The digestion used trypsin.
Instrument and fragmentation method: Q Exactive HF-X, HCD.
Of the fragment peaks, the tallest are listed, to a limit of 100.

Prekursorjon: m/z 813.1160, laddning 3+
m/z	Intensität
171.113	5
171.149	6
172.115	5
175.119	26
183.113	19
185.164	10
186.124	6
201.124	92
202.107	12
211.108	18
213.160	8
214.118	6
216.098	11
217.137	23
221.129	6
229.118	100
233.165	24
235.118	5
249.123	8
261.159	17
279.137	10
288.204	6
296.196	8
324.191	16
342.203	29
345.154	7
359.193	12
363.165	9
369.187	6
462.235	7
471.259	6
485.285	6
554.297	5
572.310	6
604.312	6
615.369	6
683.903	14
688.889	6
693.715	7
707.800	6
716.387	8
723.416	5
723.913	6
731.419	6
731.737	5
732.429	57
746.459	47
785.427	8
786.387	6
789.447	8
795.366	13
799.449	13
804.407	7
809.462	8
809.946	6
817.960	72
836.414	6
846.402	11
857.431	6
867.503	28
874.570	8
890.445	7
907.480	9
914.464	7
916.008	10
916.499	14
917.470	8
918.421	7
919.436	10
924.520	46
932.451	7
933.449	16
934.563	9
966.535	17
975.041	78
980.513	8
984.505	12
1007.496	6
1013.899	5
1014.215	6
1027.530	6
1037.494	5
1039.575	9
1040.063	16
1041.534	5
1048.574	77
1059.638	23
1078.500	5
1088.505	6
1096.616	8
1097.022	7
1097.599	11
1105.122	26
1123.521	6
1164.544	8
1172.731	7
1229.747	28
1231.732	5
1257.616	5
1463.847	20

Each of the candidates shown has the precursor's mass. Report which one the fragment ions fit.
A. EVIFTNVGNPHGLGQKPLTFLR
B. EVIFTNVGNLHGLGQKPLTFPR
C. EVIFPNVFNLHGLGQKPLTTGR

EVIFTNVGNPHGLGQKPLTFLR, option A. Count of matched b and y ions: 19 for A, 12 for B and 7 for C.

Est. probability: 0.99
Ion assignments: 171.113 internal GL, 175.119 y1, 185.164 internal VI-CO, 186.124 internal NV-CO, 201.124 a2, 211.108 b2-H2O, 213.160 internal VI, 214.118 internal NV, 216.098 internal TN, 221.129 internal FT-CO, 229.118 b2, 233.165 internal IF-CO, 235.118 internal PH, 249.123 internal FT, 261.159 internal IF, 288.204 y2, 324.191 b3-H2O, 342.203 b3, 345.154 internal FTN-H2O, 363.165 internal FTN, 462.235 internal FTNV, 471.259 b4-H2O, 572.310 b5-H2O, 615.369 y11^2, 683.903 y12^2, 723.416 y13-H2O^2, 723.913 y13-NH3^2, 732.429 y13^2, 746.459 y6, 785.427 b7-H2O, 789.447 y14^2, 817.960 y15^2, 867.503 y16^2, 916.008 y17-NH3^2, 924.520 y17^2, 966.535 y18-NH3^2, 975.041 y18^2, 1039.575 y19-H2O^2, 1040.063 y19-NH3^2, 1048.574 y19^2, 1059.638 y9, 1096.616 y20-NH3^2, 1105.122 y20^2, 1172.731 y10, 1229.747 y11, 1463.847 y13